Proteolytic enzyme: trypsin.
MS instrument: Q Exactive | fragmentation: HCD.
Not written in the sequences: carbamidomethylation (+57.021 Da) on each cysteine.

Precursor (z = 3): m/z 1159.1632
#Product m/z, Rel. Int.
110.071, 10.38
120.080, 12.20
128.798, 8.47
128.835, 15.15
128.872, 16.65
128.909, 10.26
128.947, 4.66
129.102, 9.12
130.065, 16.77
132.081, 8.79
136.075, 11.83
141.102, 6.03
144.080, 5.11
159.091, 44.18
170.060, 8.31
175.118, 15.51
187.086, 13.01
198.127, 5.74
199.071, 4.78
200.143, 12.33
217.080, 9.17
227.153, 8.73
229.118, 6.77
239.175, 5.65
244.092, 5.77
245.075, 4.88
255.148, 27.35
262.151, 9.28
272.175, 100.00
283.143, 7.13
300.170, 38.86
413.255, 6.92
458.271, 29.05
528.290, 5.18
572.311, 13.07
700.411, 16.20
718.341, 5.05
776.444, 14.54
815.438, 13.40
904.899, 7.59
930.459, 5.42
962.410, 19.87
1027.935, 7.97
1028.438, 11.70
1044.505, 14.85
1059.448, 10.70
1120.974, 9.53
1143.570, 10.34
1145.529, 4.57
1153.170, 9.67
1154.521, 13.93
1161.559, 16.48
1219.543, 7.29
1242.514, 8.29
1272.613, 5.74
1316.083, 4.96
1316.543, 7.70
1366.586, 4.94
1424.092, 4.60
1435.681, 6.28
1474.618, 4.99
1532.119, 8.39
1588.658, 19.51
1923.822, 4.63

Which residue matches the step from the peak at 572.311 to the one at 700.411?
That is a gap of 128.100, so it matches lysine (K) (residue mass 128.095).

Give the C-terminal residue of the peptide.
That is arginine (R).

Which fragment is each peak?
  175.118 y1 +R
  262.151 y2 +S
  458.271 y4 +PV
  572.311 y5 +N
  700.411 y6 +K
  815.438 y7 +D
  930.459 y8 +D
  1044.505 y9 +N
  1143.570 y10 +V
  1272.613 y11 +E
  1435.681 y12 +Y
  718.341 y12^2
  904.899 y15^2 +EED
  1923.822 y16 +N[Deamidated]
  962.410 y16^2
  1027.935 y17^2 +M
  1120.974 y18^2 +W
  1242.514 y20^2 +NE
  1366.586 y22^2 +TF
  1424.092 y23^2 +D
  1474.618 y24^2 +T
  1532.119 y25^2 +D
  1588.658 y26^2 +L
  1059.448 y26^3
  300.170 b2 +WI
  413.255 b3 +L
  528.290 b4 +D
  272.175 a2
  1153.170 precursor-H2O^3
  199.071 int. DT-H2O
  217.080 int. DT
  229.118 int. LD
  244.092 int. NE
  245.075 int. N[Deamidated]E
  120.080 immonium F
  136.075 immonium Y
  159.091 immonium W
  1028.438 y17^2 M+1

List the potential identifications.
WILDTDTFNEWMN[Deamidated]EEDYEVNDDKNPVSR
P(correct): 0.98